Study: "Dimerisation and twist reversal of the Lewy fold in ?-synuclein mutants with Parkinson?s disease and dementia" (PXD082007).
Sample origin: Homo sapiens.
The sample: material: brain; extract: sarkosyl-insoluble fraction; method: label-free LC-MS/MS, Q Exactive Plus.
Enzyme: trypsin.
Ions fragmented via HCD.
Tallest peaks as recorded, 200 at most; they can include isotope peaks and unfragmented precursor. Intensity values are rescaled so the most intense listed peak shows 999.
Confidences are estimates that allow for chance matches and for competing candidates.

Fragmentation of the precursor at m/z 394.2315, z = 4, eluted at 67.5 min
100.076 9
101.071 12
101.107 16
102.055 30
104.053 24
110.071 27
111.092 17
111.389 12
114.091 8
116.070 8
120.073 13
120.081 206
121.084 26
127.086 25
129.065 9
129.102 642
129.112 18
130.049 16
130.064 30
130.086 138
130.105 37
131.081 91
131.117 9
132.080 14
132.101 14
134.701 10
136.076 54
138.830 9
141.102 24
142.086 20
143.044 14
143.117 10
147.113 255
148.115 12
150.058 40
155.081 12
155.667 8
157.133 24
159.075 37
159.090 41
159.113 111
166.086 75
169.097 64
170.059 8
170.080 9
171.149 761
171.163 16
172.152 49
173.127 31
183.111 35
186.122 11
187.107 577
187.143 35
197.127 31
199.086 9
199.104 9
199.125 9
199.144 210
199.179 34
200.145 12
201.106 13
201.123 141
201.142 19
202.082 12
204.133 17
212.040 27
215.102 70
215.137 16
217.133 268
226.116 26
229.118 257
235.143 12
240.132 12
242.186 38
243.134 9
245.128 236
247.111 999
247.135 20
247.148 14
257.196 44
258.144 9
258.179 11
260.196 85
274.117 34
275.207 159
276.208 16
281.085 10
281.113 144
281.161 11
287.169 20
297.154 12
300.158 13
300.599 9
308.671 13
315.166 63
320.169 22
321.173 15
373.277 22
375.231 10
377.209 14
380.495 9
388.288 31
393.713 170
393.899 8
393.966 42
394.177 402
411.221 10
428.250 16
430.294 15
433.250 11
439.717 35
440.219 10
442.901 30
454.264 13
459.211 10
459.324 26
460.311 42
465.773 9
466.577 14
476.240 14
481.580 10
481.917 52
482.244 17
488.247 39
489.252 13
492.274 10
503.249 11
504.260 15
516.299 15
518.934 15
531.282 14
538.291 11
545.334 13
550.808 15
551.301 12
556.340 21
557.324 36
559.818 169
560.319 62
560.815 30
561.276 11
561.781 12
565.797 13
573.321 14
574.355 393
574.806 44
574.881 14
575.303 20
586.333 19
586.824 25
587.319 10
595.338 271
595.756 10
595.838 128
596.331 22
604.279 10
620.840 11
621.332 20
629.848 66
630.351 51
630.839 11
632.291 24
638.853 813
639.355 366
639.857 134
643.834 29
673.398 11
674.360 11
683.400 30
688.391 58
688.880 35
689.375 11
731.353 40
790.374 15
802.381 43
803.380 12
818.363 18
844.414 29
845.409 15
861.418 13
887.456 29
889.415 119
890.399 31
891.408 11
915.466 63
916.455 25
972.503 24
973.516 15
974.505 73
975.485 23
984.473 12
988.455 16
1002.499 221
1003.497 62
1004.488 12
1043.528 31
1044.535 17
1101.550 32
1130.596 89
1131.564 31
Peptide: VVVSASTREWAIKK
Confidence in the match: 0.99
Other contenders: none close
Chemical formula: C71H120N20O20
Calculated mass: 1572.8988 Da
Taxon: Homo sapiens
Measured neutral mass: 1572.897 Da
Labelled peaks:
mz,ion
101.107,immonium K
102.055,immonium E
129.102,y1-18
129.112,immonium R
130.086,y1-17
147.113,y1
148.115,y1 13C
159.090,immonium W
171.149,a2
172.152,a2 13C
199.144,b2
200.145,b2 13C
240.132,int. VSA-18
257.196,y2-18
258.144,int. VSA
258.179,y2-17
275.207,y2
276.208,y2 13C
388.288,y3
459.324,y4
516.299,y8^2+
550.808,y9-18^2+
551.301,y9-17^2+
559.818,y9^2+
560.319,y9^2+ 13C
586.333,y10-18^2+
586.824,y10-17^2+
595.338,y10^2+
595.838,y10^2+ 13C
629.848,y11-18^2+
630.351,y11-18^2+ 13C
638.853,y11^2+
639.355,y11^2+ 13C
639.857,y11^2+ 13C2
688.391,y12^2+